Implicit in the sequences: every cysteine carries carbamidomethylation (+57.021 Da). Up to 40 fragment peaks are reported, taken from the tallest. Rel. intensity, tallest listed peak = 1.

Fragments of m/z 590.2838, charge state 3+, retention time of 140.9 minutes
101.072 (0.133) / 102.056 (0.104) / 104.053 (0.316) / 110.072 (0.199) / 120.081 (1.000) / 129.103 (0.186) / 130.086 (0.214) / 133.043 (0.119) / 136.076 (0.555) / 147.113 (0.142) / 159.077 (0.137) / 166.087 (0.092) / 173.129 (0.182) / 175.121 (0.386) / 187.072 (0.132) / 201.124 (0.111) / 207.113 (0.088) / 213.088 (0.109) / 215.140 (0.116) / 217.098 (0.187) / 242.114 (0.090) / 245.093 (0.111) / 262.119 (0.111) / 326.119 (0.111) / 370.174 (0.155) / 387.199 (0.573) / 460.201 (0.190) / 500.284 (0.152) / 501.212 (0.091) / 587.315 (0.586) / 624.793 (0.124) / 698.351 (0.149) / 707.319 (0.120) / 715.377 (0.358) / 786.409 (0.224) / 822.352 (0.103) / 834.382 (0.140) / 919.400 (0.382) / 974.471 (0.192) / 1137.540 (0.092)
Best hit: TTGMGAIYGMAQSIPDR, 99%
Mods: none | Chemical formula: C74H121N21O25S2 | Error: +0.7 ppm | Bond coverage: 8 of 16
Ion assignments: 101.072 [Q immonium] | 104.053 [M immonium] | 136.076 [Y immonium] | 159.077 [internal-TG] | 173.129 [internal-SI-CO] | 175.121 [y1] | 201.124 [internal-SI] | 213.088 [internal-PD] | 242.114 [b3-H2O] | 370.174 [y3-NH3] | 387.199 [y3] | 500.284 [y4] | 501.212 [b6-H2O] | 587.315 [y5] | 698.351 [y6-NH3] | 715.377 [y6] | 786.409 [y7] | 974.471 [y9] | 1137.540 [y10]

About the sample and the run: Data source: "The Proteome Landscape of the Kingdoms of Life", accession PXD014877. Conditions of this sample: organism: Gallus gallus; fraction: high-pH fraction 7. Protease used: trypsin. Mass spectrometer: Q Exactive. Fragmentation method: HCD.